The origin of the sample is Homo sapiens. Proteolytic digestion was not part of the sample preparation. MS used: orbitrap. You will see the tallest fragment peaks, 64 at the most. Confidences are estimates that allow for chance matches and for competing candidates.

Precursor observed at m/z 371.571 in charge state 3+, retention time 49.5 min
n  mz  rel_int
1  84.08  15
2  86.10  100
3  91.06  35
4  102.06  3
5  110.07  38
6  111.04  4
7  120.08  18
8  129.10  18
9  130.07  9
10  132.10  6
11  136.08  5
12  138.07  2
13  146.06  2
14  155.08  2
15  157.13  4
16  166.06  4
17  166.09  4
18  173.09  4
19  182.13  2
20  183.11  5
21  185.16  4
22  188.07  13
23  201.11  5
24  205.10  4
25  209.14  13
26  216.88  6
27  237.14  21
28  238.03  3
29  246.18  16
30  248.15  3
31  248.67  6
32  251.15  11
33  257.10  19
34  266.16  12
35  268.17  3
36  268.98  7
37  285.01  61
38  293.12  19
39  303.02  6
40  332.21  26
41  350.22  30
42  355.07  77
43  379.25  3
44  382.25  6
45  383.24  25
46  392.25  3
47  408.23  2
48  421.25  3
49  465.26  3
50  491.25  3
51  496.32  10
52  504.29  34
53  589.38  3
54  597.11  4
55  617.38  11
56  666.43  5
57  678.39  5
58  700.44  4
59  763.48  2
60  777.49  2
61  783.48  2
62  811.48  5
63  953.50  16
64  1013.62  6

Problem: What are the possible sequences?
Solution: HVLPGLIHKV, confident, 99%

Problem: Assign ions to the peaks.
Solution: imm. L/I (86.10), imm. H (110.07), b5 (504.29), b3 (350.22), b3-H2O (332.21), y3 (383.24), b2 (237.14), y2 (246.18), imm. K-NH3 (84.08), a2 (209.14), int HK (266.16), b6 (617.38), int IH (251.15), y4 (496.32), y7^2 (382.25), y4^2 (248.67), y6 (666.43), a6 (589.38), int LPG (268.17), int IHK (379.25), int GLIH (421.25), int PG (155.08), y7 (763.48)

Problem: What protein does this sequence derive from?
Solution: GDP-L-fucose synthase (GFUS, Q13630), residues 186 to 195.

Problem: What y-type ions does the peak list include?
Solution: y2, y3, y4, y6 and y7.